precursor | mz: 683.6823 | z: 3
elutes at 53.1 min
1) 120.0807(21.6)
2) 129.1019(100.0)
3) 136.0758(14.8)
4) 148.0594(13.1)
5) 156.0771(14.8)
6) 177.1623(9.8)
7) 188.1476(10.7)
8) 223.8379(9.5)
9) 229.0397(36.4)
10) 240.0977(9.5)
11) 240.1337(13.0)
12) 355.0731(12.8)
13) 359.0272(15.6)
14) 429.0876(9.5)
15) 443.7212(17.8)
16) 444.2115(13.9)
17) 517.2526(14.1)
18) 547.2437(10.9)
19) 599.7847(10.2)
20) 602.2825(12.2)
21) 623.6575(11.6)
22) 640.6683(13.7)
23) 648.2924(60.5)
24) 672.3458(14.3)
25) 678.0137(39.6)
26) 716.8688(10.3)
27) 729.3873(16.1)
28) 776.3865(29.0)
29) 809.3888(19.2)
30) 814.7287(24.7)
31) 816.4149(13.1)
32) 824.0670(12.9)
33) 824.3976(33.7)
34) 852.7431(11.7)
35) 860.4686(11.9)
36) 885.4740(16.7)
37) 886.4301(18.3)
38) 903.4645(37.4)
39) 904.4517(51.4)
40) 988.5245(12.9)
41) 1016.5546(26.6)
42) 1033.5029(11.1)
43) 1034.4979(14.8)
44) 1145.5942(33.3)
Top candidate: SSWRVISSIEQKTERNE
Match confidence: high
Alternatives: n/a
Chemical formula: C86H141N27O31
Error: -1.8 ppm
Explained intensity: 43%
Source protein: 14-3-3 protein beta/alpha (YWHAB, P31946)
Cleavage: one end was not made by the enzyme
Order taken from the database: S1-R4, V5-S8, R15-N16
Identified fragments:
1) 120.0807(21.6) ?
2) 129.1019(100.0) ?
3) 136.0758(14.8) ?
4) 148.0594(13.1) y1
5) 156.0771(14.8) ?
6) 177.1623(9.8) ?
7) 188.1476(10.7) ?
8) 223.8379(9.5) ?
9) 229.0397(36.4) ?
10) 240.0977(9.5) ?
11) 240.1337(13.0) ?
12) 355.0731(12.8) ?
13) 359.0272(15.6) ?
14) 429.0876(9.5) ?
15) 443.7212(17.8) b8-NH3 2+
16) 444.2115(13.9) y7-NH3 2+
17) 517.2526(14.1) b4
18) 547.2437(10.9) y4
19) 599.7847(10.2) ?
20) 602.2825(12.2) ?
21) 623.6575(11.6) ?
22) 640.6683(13.7) ?
23) 648.2924(60.5) y5
24) 672.3458(14.3) ?
25) 678.0137(39.6) precursor-NH3 3+
26) 716.8688(10.3) ?
27) 729.3873(16.1) ?
28) 776.3865(29.0) y6
29) 809.3888(19.2) ?
30) 814.7287(24.7) ?
31) 816.4149(13.1) b14 2+
32) 824.0670(12.9) ?
33) 824.3976(33.7) ?
34) 852.7431(11.7) ?
35) 860.4686(11.9) ?
36) 885.4740(16.7) ?
37) 886.4301(18.3) b8-NH3
38) 903.4645(37.4) b8
39) 904.4517(51.4) y7
40) 988.5245(12.9) ?
41) 1016.5546(26.6) b9
42) 1033.5029(11.1) y8
43) 1034.4979(14.8) ?
44) 1145.5942(33.3) b10

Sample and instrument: The biological material was derived from Homo sapiens. The sample: material: frontal cortex; clinical group: Alzheimer's disease. Cleavage enzyme: Lys-N. Which instrument and fragmentation? Orbitrap Eclipse and HCD.